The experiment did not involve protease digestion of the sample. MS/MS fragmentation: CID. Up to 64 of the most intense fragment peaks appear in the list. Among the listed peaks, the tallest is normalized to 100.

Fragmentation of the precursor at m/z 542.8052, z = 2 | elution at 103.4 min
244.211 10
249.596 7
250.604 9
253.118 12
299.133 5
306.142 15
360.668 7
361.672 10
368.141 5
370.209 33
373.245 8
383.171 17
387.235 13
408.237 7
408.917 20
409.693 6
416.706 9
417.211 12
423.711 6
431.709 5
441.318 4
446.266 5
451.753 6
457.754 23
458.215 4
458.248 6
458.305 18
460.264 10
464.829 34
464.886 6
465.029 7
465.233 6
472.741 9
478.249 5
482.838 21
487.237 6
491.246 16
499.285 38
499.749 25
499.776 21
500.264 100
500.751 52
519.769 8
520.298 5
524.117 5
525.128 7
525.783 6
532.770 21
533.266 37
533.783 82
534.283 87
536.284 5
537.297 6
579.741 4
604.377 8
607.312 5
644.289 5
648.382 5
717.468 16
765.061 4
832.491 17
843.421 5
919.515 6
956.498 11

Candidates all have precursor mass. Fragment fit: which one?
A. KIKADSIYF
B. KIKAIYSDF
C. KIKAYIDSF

Which one? C, KIKAYIDSF.

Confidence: 99%
Explained peaks:
y2	253.118
y3	368.141
y5	644.289
y7	843.421
y8	956.498
b4	441.318
b5	604.377
b6	717.468
b7	832.491
b8	919.515
b8(2+)	460.264
b7-NH3(2+)	408.237
b8-NH3(2+)	451.753
precursor-NH3(2+)	534.283